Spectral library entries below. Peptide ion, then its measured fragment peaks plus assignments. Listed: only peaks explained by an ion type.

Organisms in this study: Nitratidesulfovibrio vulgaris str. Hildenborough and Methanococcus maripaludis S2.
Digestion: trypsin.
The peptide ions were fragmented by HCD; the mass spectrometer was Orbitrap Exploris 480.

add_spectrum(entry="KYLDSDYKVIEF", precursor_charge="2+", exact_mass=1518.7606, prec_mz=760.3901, peaks=[(277.119, 100, "y2-H2O"), (885.401, 88, "b7"), (1013.497, 71, "b8"), (1112.564, 71, "b9"), (120.081, 68, "immonium F"), (556.786, 67, "b9^2+"), (722.337, 61, "b6"), (243.134, 61, "int(IE)"), (1225.648, 53, "b10"), (1094.556, 44, "b9-H2O"), (292.166, 40, "b2"), (677.849, 34, "b11^2+"), (520.278, 33, "b4"), (1228.610, 33, "y10"), (613.329, 33, "b10^2+"), (547.781, 30, "b9-H2O^2+"), (215.139, 27, "int(IE-CO)"), (295.129, 27, "y2"), (405.251, 25, "b3"), (136.076, 23, "immonium Y"), (1391.669, 22, "y11"), (166.087, 22, "y1"), (1115.525, 20, "y9"), (798.442, 20, "y6"), (1000.502, 19, "y8")])
Posterior probability: 0.99

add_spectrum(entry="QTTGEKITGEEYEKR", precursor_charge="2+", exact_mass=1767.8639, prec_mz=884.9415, peaks=[(876.432, 100, "parent-NH3^2+"), (875.940, 48, "parent-H2O^2+"), (1011.479, 22, "y8"), (1124.562, 17, "y9"), (175.120, 10, "y1"), (910.435, 9, "y7"), (770.392, 8, "y13^2+"), (303.215, 7, "y2"), (1252.664, 6, "y10"), (741.384, 5, "b7-NH3"), (820.907, 4, "y14^2+"), (719.867, 4, "y12^2+"), (758.408, 4, "b7"), (724.366, 3, "y5"), (1438.719, 3, "y12"), (627.320, 3, "b6-H2O"), (230.116, 3, "b2"), (517.227, 3, "b5"), (595.323, 3, "y4"), (1539.777, 3, "y13"), (626.831, 3, "y10^2+"), (499.216, 2, "b5-H2O"), (288.121, 2, "int(TGE)"), (414.251, 2, "y3-H2O"), (500.200, 2, "b5-NH3"), (1381.700, 2, "y11")])
Posterior probability: 0.99